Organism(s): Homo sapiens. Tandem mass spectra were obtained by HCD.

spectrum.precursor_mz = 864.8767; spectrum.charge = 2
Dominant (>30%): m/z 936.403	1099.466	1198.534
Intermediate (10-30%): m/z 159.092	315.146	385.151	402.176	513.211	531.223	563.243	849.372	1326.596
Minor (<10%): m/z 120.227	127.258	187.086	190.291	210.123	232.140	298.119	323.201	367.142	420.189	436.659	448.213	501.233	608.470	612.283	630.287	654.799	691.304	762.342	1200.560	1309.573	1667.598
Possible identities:
1. ESWQVYSSAQDSEGR | 0.99
Calculated mass: 1727.7387 Da
Mass error: +0.1 ppm
From protein: Noelin (OLFM1, Q99784)
Species: Homo sapiens
Order not fixed by the main ion series: E1-W3, S12-E13, G14-R15
Fragment annotation: 159.09 = immonium W; 232.14 = y2; 315.15 = int WQ; 385.15 = b3-H2O; 402.18 = int SWQ; 448.21 = y4; 513.21 = b4-H2O; 531.22 = b4; 563.24 = y5; 612.28 = b5-H2O; 630.29 = b5; 654.80 = y12-H2O(2+); 691.30 = y6; 762.34 = y7; 849.37 = y8; 936.40 = y9; 1099.47 = y10; 1198.53 = y11; 1309.57 = y12-NH3; 1326.60 = y12